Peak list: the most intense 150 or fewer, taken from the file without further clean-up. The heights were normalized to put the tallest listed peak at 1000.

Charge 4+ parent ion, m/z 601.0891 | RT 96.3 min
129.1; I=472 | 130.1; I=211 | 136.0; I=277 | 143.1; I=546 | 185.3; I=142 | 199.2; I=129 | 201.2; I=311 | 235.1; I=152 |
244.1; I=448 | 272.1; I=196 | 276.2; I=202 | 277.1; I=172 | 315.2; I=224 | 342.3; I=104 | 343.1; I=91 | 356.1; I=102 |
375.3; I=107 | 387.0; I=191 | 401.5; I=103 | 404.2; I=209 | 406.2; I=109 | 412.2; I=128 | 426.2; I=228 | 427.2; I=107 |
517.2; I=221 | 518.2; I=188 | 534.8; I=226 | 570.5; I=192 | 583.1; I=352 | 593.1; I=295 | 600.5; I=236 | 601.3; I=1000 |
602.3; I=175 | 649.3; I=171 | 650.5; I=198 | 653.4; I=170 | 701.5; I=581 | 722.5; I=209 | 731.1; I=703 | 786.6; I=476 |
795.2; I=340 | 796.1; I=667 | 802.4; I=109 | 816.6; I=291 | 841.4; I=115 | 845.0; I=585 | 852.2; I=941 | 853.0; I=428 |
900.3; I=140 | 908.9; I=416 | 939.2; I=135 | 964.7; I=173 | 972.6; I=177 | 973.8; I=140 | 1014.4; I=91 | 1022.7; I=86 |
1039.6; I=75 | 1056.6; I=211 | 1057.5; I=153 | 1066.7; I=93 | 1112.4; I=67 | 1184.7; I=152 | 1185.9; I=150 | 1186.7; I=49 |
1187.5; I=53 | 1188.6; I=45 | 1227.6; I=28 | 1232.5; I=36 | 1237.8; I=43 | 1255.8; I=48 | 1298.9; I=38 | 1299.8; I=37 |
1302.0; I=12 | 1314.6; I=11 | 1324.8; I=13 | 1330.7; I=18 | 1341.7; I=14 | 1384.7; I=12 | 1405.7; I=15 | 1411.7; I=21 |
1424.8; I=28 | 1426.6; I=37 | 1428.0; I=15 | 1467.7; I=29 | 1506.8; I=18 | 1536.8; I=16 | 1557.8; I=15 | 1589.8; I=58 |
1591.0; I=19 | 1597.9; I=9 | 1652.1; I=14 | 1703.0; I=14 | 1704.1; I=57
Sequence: AAEADQIIEYLKQQVALLKEK
Certainty: 99%
Bond coverage: 14 of 20
Annotated peaks:
ion	m/z
y1-H2O+	129.1
imm(Y)	136.0
b2+	143.1
a3+	244.1
b3+	272.1
y2+	276.2
a4+	315.2
y3+	404.2
y4+	517.2
y10++	593.1
y11++	649.3
y6+	701.5
y12++	731.1
y13-H2O++	786.6
y14++	852.2
y15++	908.9
y16++	972.6
y9-NH3+	1039.6
y9+	1056.6
y9+ M+1	1057.5
y10+	1184.7
y13+	1589.8
y14+	1703.0

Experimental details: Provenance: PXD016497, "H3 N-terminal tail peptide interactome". Sample species: Xenopus laevis. Experimental condition: material: egg extract; extract: biotinylated H3.3 N-terminal tail peptide pull-down, streptavidin beads. Protease: trypsin. Instrument: Orbitrap Fusion, HCD. Low-resolution MS/MS; allow 0.5 m/z on fragment masses.